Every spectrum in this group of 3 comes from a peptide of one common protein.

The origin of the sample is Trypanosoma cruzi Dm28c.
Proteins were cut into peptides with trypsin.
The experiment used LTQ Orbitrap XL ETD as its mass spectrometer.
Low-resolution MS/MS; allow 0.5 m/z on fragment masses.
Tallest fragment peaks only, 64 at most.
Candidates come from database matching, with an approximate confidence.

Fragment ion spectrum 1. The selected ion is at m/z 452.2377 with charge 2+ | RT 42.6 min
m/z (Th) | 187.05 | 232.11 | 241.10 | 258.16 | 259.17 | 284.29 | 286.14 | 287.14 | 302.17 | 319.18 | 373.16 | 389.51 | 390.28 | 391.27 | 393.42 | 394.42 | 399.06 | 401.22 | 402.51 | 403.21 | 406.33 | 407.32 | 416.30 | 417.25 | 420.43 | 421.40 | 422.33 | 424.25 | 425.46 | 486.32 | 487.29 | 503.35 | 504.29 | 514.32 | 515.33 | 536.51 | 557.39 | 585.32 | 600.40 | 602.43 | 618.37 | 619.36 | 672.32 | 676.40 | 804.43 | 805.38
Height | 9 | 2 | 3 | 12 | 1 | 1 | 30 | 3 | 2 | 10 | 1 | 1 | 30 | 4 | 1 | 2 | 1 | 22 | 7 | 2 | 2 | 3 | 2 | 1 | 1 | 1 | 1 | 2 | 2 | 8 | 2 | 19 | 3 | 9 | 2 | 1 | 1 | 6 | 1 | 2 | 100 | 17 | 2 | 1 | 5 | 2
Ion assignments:
258.16 a2
286.14 b2
302.17 y3-NH3
319.18 y3
390.28 y4
391.27 y4 13C
401.22 b3
486.32 y5-NH3 or a4
503.35 y5
504.29 y5 13C
514.32 b4
515.33 b4 13C
585.32 b5
618.37 y6
619.36 y6 13C
804.43 y7
805.38 y7 13C
ID: VWDIASGR
Confidence: 0.99
Lower-ranked matches: nothing close

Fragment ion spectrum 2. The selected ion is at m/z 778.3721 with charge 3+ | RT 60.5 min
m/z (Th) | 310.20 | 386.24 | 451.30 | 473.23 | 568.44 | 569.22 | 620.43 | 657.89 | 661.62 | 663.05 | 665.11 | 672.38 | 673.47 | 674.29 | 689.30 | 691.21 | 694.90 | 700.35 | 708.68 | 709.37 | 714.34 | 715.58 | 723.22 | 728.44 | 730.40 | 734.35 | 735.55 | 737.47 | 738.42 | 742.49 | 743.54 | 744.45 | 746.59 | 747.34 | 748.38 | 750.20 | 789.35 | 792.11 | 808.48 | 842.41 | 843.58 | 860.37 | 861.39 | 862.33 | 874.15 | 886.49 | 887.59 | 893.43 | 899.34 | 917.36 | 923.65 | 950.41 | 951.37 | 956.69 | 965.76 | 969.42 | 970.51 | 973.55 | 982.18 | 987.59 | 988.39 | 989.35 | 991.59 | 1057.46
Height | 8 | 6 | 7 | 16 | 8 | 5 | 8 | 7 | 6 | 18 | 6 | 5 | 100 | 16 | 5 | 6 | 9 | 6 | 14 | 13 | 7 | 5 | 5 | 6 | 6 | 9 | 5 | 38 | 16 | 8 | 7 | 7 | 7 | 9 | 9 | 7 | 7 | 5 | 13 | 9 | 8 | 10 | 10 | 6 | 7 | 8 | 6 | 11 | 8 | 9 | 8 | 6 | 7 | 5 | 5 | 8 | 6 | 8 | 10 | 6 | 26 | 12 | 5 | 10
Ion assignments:
386.24 y3
473.23 y4
568.44 y9++
620.43 y5
673.47 y11++
708.68 y12++
737.47 y13++
789.35 b8
808.48 y15++
842.41 b9-H2O
860.37 b9
874.15 y16++
893.43 y7
899.34 b10-H2O
917.36 b10
982.18 y18++
988.39 b11
989.35 b11 13C
ID: GEALSEMAAGAPINQIC(cam)FSPNR
Confidence: 0.99
Lower-ranked matches: nothing close

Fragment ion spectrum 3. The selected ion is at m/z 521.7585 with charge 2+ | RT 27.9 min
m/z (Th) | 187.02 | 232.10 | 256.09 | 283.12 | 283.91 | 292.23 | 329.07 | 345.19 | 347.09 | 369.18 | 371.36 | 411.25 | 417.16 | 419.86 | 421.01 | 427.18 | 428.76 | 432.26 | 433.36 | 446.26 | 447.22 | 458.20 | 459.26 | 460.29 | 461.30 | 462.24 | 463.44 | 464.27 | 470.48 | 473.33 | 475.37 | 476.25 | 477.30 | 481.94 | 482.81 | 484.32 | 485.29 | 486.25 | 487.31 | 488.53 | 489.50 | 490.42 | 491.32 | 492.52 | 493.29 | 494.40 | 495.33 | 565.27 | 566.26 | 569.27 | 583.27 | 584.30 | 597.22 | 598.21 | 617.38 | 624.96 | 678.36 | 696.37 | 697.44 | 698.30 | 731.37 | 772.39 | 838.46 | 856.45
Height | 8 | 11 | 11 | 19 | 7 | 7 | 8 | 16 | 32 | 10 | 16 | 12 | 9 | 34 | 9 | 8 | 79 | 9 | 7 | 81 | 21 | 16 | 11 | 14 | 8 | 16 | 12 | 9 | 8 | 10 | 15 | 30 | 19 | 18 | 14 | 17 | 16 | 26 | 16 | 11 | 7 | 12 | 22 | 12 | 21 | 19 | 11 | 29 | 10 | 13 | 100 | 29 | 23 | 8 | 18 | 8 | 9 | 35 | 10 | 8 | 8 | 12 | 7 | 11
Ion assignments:
187.02 b2
232.10 y2
292.23 y5++
329.07 b3-H2O
345.19 y3
347.09 b3
419.86 y7-H2O++
428.76 y7++
446.26 y4
447.22 y4 13C
460.29 b4
493.29 y8++
565.27 y5-H2O
583.27 y5
584.30 y5 13C
597.22 b5
598.21 b5 13C
678.36 y6-H2O
696.37 y6
697.44 y6 13C
838.46 y7-H2O
856.45 y7
ID: GEC(cam)LHTLGR
Confidence: 0.99
Lower-ranked matches: nothing close

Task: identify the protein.
Activated protein kinase C receptor homolog (TCDM_07871, V5BDQ2).

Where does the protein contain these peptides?
GECLHTLGR (140-148), VWDIASGR (180-187), GEALSEMAAGAPINQICFSPNR (228-249).

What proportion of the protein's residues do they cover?
39 of 318 residues; coverage 12%.